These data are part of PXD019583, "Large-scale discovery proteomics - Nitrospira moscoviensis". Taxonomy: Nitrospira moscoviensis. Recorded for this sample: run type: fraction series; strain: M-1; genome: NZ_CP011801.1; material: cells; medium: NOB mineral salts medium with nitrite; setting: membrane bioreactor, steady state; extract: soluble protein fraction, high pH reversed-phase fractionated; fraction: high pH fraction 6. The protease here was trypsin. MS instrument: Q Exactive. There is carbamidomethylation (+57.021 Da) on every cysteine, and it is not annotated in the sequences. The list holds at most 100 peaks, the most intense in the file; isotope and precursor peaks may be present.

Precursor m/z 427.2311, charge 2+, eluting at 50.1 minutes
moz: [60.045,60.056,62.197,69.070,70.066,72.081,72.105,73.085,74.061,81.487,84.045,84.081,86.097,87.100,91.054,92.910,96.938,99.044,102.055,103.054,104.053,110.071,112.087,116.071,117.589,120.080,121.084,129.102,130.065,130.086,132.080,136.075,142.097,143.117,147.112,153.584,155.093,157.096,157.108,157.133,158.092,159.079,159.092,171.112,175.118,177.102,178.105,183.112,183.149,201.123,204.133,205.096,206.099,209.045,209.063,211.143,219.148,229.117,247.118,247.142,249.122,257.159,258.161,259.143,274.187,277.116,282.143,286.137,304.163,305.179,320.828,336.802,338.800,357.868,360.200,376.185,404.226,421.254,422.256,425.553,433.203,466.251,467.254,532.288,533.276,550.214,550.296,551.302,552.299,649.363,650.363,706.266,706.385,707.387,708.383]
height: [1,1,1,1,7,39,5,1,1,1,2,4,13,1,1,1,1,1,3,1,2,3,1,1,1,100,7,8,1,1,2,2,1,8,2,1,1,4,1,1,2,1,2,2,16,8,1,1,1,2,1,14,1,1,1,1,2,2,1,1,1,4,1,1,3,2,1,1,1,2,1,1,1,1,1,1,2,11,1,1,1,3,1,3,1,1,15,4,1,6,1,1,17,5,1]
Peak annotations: y1 175.118, y2 274.187, y3 421.254, y4 550.296, y5 649.363, y6 706.385, b2 205.096, b3 304.163, b4 433.203, y1-H2O 157.108, y1-NH3 158.092, y2-NH3 257.159, y3-NH3 404.226, y4-H2O 532.288, a2 177.102, internal-GV-CO 129.102, internal-GV 157.096, internal-VE-CO 201.123, internal-FV-CO 219.148, internal-VE 229.117, internal-FV 247.142, internal-EF-CO 249.122, internal-EF 277.116, internal-GVE 286.137, internal-VEF 376.185, Imm-V 72.081, Imm-E-H2O 84.045, Imm-E 102.055, Imm-R-NH3 112.087, Imm-F 120.080, Imm-V isotope 73.085, Imm-F isotope 121.084, a2 isotope 178.105, b2 isotope 206.099, y2-NH3 isotope 258.161, y3 isotope 422.256, y4 isotope 551.302, y5 isotope 650.363, y6 isotope 707.387
Putative IDs:
1. FGVEFVR | near certain, 99%
PTMs: none
Share of listed intensity explained: 77%
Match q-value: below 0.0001
Precursor neutral mass: 852.448 Da